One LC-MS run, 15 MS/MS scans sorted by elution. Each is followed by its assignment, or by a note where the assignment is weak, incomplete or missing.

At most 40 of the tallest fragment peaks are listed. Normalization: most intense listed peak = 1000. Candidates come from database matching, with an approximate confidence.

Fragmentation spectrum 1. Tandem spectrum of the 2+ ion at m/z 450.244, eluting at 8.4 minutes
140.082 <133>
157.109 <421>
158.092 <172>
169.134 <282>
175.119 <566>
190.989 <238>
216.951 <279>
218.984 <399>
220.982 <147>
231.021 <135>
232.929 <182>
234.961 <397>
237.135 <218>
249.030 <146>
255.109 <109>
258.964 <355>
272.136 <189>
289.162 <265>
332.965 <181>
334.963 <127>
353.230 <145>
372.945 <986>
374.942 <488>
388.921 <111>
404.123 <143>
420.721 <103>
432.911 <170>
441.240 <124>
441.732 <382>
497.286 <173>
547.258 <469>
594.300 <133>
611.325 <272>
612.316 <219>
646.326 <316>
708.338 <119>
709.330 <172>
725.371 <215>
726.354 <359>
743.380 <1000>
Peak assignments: y1 175.12 | y2 289.16 | y5 547.26 | y6 646.33 | y7 743.38 | b3 353.23 | b5 497.29 | b6 611.33 | b7 725.37 | y1-H2O 157.11 | y1-NH3 158.09 | y2-NH3 272.14 | y7-NH3 726.35 | b2-NH3 237.14 | b6-NH3 594.30 | b7-NH3 708.34 | parent-H2O++ 441.24 | parent-NH3++ 441.73
Match: RPVSGNNR (near certain)
Modifications: none

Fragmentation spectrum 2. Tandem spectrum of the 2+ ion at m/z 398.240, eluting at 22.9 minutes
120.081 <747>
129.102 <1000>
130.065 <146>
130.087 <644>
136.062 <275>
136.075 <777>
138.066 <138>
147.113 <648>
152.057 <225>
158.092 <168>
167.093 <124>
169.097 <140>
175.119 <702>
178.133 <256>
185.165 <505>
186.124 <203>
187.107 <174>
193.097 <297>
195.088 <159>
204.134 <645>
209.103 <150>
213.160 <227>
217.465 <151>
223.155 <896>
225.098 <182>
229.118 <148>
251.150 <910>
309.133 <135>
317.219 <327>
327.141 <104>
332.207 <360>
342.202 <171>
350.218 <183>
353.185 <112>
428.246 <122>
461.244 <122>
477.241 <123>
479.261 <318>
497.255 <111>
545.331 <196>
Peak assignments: y1 147.11 | y2 204.13 | y3 317.22 | y5 545.33 | b2 251.15 | b3 350.22 | b4 479.26 | y1-H2O 129.10 | y1-NH3 130.09 | y2-H2O 186.12 | y2-NH3 187.11 | y4-H2O 428.25 | b3-H2O 332.21 | a2 223.16 | internal-LV-CO 185.17 | internal-LV 213.16 | internal-VE 229.12 | internal-LVE 342.20
Match: HLVELGK (very likely)
Modifications: none

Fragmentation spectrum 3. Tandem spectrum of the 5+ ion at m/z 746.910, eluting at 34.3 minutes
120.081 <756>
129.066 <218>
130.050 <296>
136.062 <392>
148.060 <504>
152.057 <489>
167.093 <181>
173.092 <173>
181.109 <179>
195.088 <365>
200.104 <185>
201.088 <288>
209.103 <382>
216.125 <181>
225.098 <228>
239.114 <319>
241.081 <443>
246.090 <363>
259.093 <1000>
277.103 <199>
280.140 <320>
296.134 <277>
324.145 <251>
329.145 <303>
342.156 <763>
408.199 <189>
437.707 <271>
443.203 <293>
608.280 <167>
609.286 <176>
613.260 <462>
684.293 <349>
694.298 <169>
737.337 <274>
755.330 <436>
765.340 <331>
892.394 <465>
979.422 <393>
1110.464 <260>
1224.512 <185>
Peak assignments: y1 148.06 | y2 277.10 | y6 613.26 | y7 684.29 | y8 755.33 | y9 892.39 | y10 979.42 | y11 1110.46 | y12 1224.51 | b3 342.16 | b4 443.20 | b7 694.30 | b8 765.34 | y1-H2O 130.05 | y2-H2O 259.09 | b3-H2O 324.15 | internal-GA 129.07 | internal-GH-CO 167.09 | internal-AT 173.09 | internal-AH-CO 181.11 | internal-GH 195.09 | internal-AGA 200.10 | internal-AE 201.09 | internal-AH 209.10 | internal-HS 225.10 | internal-HT 239.11 | internal-MN 246.09 | internal-HAA 280.14 | internal-GHT 296.13 | internal-AGAE 329.15 | imm. F 120.08
Match: FGHTGHGAHTGSNQTEHSDATMNMNMSHAAHAGAEE (very likely)
Modifications: none

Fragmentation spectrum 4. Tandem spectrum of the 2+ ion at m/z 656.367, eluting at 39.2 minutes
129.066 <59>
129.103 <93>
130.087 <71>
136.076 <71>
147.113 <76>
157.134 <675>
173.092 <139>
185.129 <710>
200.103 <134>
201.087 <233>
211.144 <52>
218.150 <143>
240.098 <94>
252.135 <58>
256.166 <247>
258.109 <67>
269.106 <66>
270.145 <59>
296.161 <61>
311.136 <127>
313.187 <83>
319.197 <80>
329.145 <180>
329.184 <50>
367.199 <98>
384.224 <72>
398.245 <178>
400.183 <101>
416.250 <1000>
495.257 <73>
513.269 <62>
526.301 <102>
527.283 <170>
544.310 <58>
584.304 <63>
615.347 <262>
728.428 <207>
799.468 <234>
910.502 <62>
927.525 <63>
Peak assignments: y1 147.11 | y2 218.15 | y3 319.20 | y4 416.25 | y5 544.31 | y6 615.35 | y7 728.43 | y8 799.47 | y9 927.53 | b2 185.13 | b3 256.17 | b5 513.27 | b6 584.30 | y1-H2O 129.10 | y1-NH3 130.09 | y4-H2O 398.25 | y5-H2O 526.30 | y5-NH3 527.28 | y9-NH3 910.50 | b4-H2O 367.20 | b5-H2O 495.26 | a2 157.13 | internal-TA 173.09 | internal-QA 200.10 | internal-AE 201.09 | internal-EQ-H2O 240.10 | internal-PTA-H2O 252.14 | internal-EQ 258.11 | internal-PTA 270.15 | internal-AEQ-H2O 311.14 | internal-QAL 313.19 | internal-AEQ 329.15 | internal-QALA 384.22 | internal-AEQA 400.18
Match: ALAEQALAQPTAK (near certain)
Modifications: none

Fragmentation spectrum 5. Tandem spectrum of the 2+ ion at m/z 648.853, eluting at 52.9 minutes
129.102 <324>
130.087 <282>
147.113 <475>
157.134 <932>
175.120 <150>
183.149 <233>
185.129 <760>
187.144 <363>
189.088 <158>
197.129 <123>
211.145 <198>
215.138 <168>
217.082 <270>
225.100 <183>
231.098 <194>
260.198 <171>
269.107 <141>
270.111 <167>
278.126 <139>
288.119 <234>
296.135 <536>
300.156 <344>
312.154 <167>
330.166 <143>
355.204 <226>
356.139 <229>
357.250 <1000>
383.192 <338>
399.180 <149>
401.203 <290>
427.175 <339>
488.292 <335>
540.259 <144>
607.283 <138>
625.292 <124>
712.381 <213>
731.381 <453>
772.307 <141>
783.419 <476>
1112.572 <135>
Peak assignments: y1 147.11 | y2 260.20 | y3 357.25 | y4 488.29 | y6 712.38 | y7 783.42 | y10 1112.57 | b2 185.13 | b3 300.16 | b4 401.20 | y1-H2O 129.10 | y1-NH3 130.09 | b4-H2O 383.19 | a2 157.13 | internal-PL-CO 183.15 | internal-TI-CO 187.14 | internal-DT-CO 189.09 | internal-TI-H2O 197.13 | internal-PL 211.15 | internal-TI 215.14 | internal-DT 217.08 | internal-SH 225.10 | internal-HM 269.11 | internal-ADT-H2O 270.11 | internal-ASH-H2O 278.13 | internal-ADT 288.12 | internal-ASH 296.14 | internal-DTI-H2O 312.15 | internal-DTI 330.17 | internal-SHM 356.14 | internal-ASHM 427.18
Match: LADTIASHMPLK (near certain)
Modifications: none

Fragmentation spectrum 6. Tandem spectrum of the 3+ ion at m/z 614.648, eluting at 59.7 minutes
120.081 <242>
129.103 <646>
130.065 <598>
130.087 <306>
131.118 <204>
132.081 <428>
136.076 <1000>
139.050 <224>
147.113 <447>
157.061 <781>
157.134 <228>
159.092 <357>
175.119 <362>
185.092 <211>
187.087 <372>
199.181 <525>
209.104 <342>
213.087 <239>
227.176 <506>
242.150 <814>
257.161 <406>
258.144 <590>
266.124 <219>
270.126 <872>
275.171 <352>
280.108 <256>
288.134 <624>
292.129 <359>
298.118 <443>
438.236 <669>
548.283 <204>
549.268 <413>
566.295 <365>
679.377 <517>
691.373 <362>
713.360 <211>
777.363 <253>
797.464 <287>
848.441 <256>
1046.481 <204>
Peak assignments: y1 147.11 | y2 275.17 | y3 438.24 | y4 566.30 | y5 679.38 | y1-H2O 129.10 | y1-NH3 130.09 | y2-H2O 257.16 | y2-NH3 258.14 | y4-H2O 548.28 | y4-NH3 549.27 | y15-NH3++ 848.44 | b2-H2O 298.12 | b10-H2O 1046.48 | a2 288.13 | internal-AHG 266.12 | imm. Y 136.08 | imm. W 159.09
Match: EWLQAHGANGVIQYQK (very likely)
Modifications: none

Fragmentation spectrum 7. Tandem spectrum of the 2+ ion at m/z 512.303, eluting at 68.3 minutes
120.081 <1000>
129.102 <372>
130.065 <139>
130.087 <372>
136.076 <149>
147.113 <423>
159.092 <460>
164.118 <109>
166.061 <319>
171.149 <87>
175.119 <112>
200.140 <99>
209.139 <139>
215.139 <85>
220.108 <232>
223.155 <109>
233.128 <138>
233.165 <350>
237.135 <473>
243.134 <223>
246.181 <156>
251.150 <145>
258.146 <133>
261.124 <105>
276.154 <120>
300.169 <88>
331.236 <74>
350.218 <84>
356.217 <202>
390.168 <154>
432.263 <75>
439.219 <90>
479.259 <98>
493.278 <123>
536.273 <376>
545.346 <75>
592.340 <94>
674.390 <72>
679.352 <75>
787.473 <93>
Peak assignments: y1 147.11 | y2 246.18 | y3 432.26 | y4 545.35 | y5 674.39 | y6 787.47 | b2 237.14 | b3 350.22 | b4 479.26 | b5 592.34 | y1-H2O 129.10 | y1-NH3 130.09 | a2 209.14 | internal-LEL 356.22 | internal-HLEL 493.28 | imm. W 159.09
Match: VHLELWVK (near certain)
Modifications: none

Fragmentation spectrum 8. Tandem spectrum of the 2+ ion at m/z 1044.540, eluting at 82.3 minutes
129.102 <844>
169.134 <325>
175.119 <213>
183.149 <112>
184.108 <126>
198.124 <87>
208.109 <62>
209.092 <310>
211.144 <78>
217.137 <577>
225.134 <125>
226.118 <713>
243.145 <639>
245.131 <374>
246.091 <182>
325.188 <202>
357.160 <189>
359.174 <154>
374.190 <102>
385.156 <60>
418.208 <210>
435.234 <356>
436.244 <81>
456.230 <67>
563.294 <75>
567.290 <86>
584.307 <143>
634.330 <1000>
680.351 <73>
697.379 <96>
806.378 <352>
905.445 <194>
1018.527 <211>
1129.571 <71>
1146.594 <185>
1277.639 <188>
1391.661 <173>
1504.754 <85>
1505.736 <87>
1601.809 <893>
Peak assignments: y1 175.12 | y3 435.23 | y4 563.29 | y5 634.33 | y7 806.38 | y8 905.45 | y9 1018.53 | y10 1146.59 | y11 1277.64 | y12 1391.66 | y13 1504.75 | y14 1601.81 | b2 245.13 | b3 359.17 | y3-NH3 418.21 | y10-NH3 1129.57 | b5-NH3 567.29 | a2 217.14 | internal-PL-CO 183.15 | internal-QP-CO 198.12 | internal-PL 211.14 | internal-QP 226.12 | internal-NK 243.15 | internal-MN 246.09 | internal-PLN 325.19 | internal-PLNM 456.23
Match: IMNKPLNMQLVGDAQPYR (near certain)
Modifications: none

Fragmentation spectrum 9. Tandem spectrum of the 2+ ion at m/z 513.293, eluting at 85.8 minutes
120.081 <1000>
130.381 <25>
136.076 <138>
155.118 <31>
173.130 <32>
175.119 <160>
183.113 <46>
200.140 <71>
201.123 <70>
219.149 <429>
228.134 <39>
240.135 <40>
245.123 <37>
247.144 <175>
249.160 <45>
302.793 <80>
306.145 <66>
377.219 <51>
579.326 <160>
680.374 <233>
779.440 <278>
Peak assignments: y1 175.12 | y5 579.33 | y6 680.37 | y7 779.44 | b2 247.14 | y2-NH3 245.12 | a2 219.15 | internal-VT-CO 173.13 | internal-VT-H2O 183.11 | internal-VT 201.12 | internal-TGF 306.15 | imm. F 120.08
Match: FVVTGFISR (near certain)
Modifications: none

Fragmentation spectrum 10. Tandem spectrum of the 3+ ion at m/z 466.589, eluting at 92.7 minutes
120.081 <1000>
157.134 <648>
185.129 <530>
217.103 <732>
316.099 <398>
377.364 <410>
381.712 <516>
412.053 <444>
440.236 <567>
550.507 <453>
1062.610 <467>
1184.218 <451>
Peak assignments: y3 440.24 | b2 185.13 | a2 157.13 | imm. F 120.08
Match: LALLGFEVDHQR (toss-up)

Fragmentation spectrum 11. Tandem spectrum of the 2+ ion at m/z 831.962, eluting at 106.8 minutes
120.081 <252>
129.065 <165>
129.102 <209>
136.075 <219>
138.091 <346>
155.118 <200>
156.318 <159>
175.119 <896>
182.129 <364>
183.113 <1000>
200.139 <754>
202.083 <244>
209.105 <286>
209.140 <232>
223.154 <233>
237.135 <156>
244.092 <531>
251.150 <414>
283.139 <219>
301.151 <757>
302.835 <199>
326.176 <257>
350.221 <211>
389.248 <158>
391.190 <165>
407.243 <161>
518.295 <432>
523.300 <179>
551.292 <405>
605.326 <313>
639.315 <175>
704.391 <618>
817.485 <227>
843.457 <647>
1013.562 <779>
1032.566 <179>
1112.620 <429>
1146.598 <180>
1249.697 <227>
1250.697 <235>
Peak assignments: y1 175.12 | y3 389.25 | y4 518.30 | y7 843.46 | y9 1013.56 | y10 1112.62 | y11 1249.70 | b2 202.08 | b3 301.15 | b5 551.29 | b3-H2O 283.14 | a5 523.30 | internal-VLH 350.22 | internal-LHVG 407.24 | y11 13C 1250.70
Match: NSVLHVGIPLDETLR (near certain)
Modifications: none

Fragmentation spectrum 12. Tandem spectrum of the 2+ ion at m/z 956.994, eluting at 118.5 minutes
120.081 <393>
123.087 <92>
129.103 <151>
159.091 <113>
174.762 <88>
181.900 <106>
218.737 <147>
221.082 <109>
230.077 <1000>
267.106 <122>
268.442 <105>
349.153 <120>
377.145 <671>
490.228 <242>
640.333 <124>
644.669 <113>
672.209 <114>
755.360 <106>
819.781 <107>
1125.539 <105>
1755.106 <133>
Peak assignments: y5 640.33 | y6 755.36 | b2 230.08 | b3 377.15 | b4 490.23 | y1-H2O 129.10 | a3 349.15 | internal-HE 267.11 | imm. F 120.08
Match: DNFLLVTQNIDNLHEK (very likely)
Modifications: none

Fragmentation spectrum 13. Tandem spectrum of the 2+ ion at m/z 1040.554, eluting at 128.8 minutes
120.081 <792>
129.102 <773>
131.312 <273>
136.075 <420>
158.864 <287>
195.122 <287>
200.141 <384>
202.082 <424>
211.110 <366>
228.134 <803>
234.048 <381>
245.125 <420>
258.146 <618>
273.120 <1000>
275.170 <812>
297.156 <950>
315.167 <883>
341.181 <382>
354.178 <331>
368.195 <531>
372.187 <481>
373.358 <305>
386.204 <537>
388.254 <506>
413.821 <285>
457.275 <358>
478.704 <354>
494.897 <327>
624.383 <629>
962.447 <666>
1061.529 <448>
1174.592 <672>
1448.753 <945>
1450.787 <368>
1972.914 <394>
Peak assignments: y3 275.17 | y4 388.25 | y6 624.38 | y15 1448.75 | b2 228.13 | b3 315.17 | b4 386.20 | y1-H2O 129.10 | y3-NH3 258.15 | b2-NH3 211.11 | b3-H2O 297.16 | b4-H2O 368.20 | a2 200.14 | internal-NS 202.08 | internal-NSA 273.12 | internal-NSAV 372.19 | imm. F 120.08
Match: LNSAVFPGSQGGPLMHVIAGK (very likely)
Modifications: none

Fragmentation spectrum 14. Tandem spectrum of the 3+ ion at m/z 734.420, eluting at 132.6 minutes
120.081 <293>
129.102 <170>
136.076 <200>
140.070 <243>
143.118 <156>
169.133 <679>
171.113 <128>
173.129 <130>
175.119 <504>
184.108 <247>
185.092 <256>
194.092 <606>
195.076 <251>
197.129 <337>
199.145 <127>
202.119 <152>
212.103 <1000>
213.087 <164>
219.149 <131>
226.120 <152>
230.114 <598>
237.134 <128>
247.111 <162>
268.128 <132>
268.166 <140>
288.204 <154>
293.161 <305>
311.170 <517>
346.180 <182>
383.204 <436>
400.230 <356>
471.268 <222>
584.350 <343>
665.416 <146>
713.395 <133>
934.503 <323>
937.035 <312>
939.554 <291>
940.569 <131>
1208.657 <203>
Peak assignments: y1 175.12 | y4 400.23 | y5 471.27 | y6 584.35 | y7 713.40 | y9 939.55 | y12 1208.66 | y18++ 937.04 | b2 230.11 | y4-NH3 383.20 | b2-H2O 212.10 | b2-NH3 213.09 | b3-H2O 311.17 | a2 202.12 | internal-VA-CO 143.12 | internal-VP-CO 169.13 | internal-VA 171.11 | internal-VP 197.13 | internal-APG 226.12 | internal-PVA 268.17
Match: QTVPVAQLRPGDIIEIAPGAR (very likely)
Modifications: none

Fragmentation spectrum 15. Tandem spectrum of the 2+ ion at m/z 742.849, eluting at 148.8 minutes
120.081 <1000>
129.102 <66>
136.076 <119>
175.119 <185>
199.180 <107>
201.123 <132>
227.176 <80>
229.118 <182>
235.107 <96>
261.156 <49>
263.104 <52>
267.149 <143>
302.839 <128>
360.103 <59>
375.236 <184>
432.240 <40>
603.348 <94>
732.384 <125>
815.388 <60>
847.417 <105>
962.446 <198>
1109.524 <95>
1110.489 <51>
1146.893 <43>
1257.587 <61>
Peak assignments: y1 175.12 | y3 375.24 | y5 603.35 | y6 732.38 | y7 847.42 | y8 962.45 | y9 1109.52 | b2 229.12 | a2 201.12 | internal-DF-CO 235.11 | internal-DF 263.10 | internal-DDE 360.10 | imm. F 120.08
Match: IDFFDDEIDSLR (near certain)
Modifications: none

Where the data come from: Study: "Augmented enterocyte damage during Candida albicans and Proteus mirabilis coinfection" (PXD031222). The study's record names Candida albicans and Proteus mirabilis HI4320. Recorded for this sample: strain: HI4320; medium: KBM cell culture medium; treatment: none (unconditioned medium); time: 5 h. Digestion protease: trypsin. Acquisition instrument: Q Exactive HF.